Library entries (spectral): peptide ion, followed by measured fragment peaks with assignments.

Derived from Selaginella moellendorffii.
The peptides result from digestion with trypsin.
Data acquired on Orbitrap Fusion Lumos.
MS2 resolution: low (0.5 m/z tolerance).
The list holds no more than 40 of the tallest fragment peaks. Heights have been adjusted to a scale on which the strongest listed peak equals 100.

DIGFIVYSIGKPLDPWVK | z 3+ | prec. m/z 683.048
```text
    201.15/2
    229.19/2
    428.00/3 <y7 2+>
    433.42/3 <b4>
    492.11/2 <y8 2+>
    529.51/3 <y4>
    537.15/3
    546.50/3 <b5>
    549.52/3
    588.57/2
    597.70/4 <b11 2+>
    603.18/2
    620.67/2 <y11 2+>
    628.60/1
    645.50/4 <b6>
    646.42/2 <b6 isotope>
    665.40/2
    667.13/1
    668.09/2
    671.20/4
    672.16/2
    674.27/3
    702.29/4 <y12 2+>
    751.85/14 <y13 2+>
    752.71/4
    808.41/32 <y14 2+>
    809.15/8
    854.68/11 <y7>
    855.74/7 <y7 isotope>
    856.76/1
    882.00/7
    882.85/3
    910.51/100
    911.31/34
    912.37/2
    973.79/3
    974.77/2
    1065.80/2 <b10>
    1193.94/1
    1194.96/2
```
How sure: very strong

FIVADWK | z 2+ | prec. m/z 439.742
```text
    233.22/26 <a2>
    234.24/3
    261.23/26 <b2>
    262.27/4
    322.36/5
    333.35/12 <y2>
    338.77/3
    360.35/5 <b3>
    395.60/26
    396.48/3
    412.57/4
    416.41/3
    417.35/4
    419.08/3
    421.54/3
    427.71/4
    430.00/5
    431.10/11 <p-H2O 2+>
    432.01/3
    433.48/7
    514.66/3
    519.42/15 <y4>
    520.38/3 <y4 isotope>
    529.44/15
    530.45/17
    531.45/3
    546.40/10 <b5>
    547.44/3 <b5 isotope>
    558.59/3
    587.11/2
    600.57/3 <y5-H2O>
    601.53/2
    618.49/100 <y5>
    619.57/34 <y5 isotope>
    636.56/3
    643.54/8
    676.54/11
    731.59/2 <y6>
    789.71/3
    790.79/4
```
How sure: very strong

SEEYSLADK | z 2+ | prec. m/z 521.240
```text
    171.12/5
    189.10/7 <a2>
    217.14/17 <b2>
    346.27/10 <b3>
    370.97/14
    414.31/11
    414.93/5
    426.45/6
    436.42/28
    453.62/4
    471.97/5
    479.66/8
    480.64/5
    486.06/5
    489.68/6
    491.51/5 <b4-H2O>
    502.63/7
    503.56/16
    504.36/7
    505.22/7
    509.57/27
    511.60/21
    512.54/78 <p-H2O 2+>
    513.42/8
    514.99/15
    533.44/17 <y5>
    534.45/5 <y5 isotope>
    644.78/6
    679.72/4
    688.65/26
    689.55/9
    696.52/31 <y6>
    697.48/14 <y6 isotope>
    780.55/6 <b7>
    784.52/6
    812.59/8
    825.63/100 <y7>
    826.59/38 <y7 isotope>
    871.55/57
    872.55/23
```
How sure: strong

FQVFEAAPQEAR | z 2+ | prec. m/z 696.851
```text
    530.62/13
    558.05/41
    559.00/16
    566.22/15
    600.54/31 <y5>
    604.78/17
    614.53/13
    645.63/22
    646.60/20
    651.38/15 <b5>
    664.34/14
    666.09/33
    667.14/18
    669.18/35
    670.34/16
    671.45/29 <y6>
    672.72/14
    673.94/17
    675.16/15
    676.19/15
    677.16/18
    678.59/30
    679.64/22
    681.84/23
    684.20/28
    684.96/38
    686.15/46
    687.31/60
    688.17/72 <p-H2O 2+>
    742.59/18 <y7>
    758.65/21
    781.36/33
    793.55/18 <b7>
    871.58/17 <y8>
    921.76/19
    922.71/16
    938.88/100
    939.72/35
    1018.73/32 <y9>
    1117.84/16 <y10>
```
How sure: very strong